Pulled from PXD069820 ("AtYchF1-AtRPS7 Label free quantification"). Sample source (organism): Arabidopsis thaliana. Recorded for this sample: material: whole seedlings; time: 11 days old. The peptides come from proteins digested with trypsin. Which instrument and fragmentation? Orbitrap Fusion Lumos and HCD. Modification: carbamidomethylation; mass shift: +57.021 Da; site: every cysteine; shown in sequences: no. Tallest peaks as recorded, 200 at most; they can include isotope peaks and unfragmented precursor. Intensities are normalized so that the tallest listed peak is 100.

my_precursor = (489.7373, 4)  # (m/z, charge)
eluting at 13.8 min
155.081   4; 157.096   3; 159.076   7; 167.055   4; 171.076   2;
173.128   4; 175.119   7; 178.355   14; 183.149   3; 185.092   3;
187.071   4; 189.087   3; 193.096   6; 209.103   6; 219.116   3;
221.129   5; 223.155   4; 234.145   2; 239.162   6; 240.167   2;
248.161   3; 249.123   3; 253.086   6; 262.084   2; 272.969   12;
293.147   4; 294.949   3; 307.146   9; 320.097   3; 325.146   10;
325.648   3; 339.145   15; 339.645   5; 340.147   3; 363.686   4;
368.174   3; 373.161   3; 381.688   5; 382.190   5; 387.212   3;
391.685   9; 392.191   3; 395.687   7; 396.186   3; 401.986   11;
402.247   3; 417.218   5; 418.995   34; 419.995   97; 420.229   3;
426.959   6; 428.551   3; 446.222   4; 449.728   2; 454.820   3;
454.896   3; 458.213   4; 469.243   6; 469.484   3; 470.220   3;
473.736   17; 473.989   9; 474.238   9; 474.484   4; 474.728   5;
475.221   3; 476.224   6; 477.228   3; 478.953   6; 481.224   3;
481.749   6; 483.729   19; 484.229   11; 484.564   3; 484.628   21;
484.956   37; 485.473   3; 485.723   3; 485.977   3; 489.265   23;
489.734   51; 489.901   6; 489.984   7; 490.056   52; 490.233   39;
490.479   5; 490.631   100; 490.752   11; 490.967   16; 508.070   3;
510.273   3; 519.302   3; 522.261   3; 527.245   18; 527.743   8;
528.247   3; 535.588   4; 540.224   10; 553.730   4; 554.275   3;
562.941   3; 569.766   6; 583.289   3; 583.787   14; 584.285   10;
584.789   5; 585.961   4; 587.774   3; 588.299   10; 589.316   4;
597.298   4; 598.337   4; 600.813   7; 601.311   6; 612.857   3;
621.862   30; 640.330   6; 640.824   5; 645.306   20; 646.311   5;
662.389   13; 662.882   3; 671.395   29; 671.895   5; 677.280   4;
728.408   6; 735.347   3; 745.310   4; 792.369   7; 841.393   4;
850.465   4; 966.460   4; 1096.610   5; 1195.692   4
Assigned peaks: 175.119: y1; 417.218: y5; 645.306: y8; 391.685: y9(2+); 966.460: y11; 483.729: y11(2+); 527.245: y12(2+); 583.787: y13(2+); 640.330: y14(2+); 554.275: y17(3+); 583.289: y18(3+); 209.103: b2; 540.224: b5; 677.280: b6; 339.145: b6(2+); 395.687: b7(2+); 474.728: y11-H2O(2+); 475.221: y11-NH3(2+); 476.224: b5-CH4SO; 473.736: p-CH4SO(4+); 485.473: p-NH3(4+); 489.734: p(4+); 339.645: b6(2+)+i; 340.147: b6(2+)+2i; 392.191: y9(2+)+i; 396.186: b7(2+)+i; 473.989: p-CH4SO(4+)+i; 474.238: p-CH4SO(4+)+2i; 477.228: b5-CH4SO+i; 484.229: y11(2+)+i; 485.723: p-NH3(4+)+i; 485.977: p-NH3(4+)+2i; 489.984: p(4+)+i; 527.743: y12(2+)+i; 528.247: y12(2+)+2i; 584.285: y13(2+)+i; 584.789: y13(2+)+2i; 646.311: y8+i
Call: HASPM(+15.99)HLISPSHGGNGGGAR, probability 99%
PTMs: oxidation on M5; Theoretical neutral mass: 1954.9180 Da; Precursor mass error: +1.1 ppm; Explained intensity: 27%; Backbone bonds with an ion: 11 of 19; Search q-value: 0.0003